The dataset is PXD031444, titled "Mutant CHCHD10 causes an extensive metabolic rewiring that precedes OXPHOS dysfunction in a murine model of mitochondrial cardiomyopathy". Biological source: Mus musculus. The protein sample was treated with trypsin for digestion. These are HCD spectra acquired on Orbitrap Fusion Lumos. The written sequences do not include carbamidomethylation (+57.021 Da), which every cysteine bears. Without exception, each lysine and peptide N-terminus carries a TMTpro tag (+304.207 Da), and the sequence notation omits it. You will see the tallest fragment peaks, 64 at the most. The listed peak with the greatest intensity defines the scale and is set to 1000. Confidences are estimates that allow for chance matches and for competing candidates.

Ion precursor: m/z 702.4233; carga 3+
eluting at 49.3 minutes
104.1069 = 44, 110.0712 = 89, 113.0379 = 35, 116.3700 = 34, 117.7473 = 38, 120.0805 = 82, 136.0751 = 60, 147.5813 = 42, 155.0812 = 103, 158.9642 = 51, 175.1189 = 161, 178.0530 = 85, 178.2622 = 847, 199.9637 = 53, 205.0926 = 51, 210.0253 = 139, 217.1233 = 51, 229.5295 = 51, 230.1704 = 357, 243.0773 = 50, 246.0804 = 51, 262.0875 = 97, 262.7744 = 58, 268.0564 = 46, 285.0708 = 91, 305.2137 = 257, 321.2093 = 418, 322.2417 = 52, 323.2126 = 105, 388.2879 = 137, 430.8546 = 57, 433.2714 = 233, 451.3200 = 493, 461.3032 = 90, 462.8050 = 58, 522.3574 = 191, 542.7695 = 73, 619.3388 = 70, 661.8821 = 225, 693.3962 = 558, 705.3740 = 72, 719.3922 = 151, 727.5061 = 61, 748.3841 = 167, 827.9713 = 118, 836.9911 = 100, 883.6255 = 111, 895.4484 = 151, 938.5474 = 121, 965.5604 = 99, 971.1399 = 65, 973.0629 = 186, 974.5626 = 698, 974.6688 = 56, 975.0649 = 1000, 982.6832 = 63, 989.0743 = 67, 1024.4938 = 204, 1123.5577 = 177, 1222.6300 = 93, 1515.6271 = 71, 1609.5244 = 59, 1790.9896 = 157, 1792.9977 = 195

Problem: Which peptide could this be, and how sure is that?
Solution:
1. QGEEFEVVKK (prob. 99%)

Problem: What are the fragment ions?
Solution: 451.3200 [y(1)] | 883.6255 [y(2)] | 982.6832 [y(3)] | 836.9911 [y(9)(2+)] | 433.2714 [b(1)] | 619.3388 [b(3)] | 748.3841 [b(4)] | 895.4484 [b(5)] | 1024.4938 [b(6)] | 1123.5577 [b(7)] | 1222.6300 [b(8)] | 827.9713 [b(9)(2+)] | 120.0805 [imm. F] | 305.2137 [tag ion]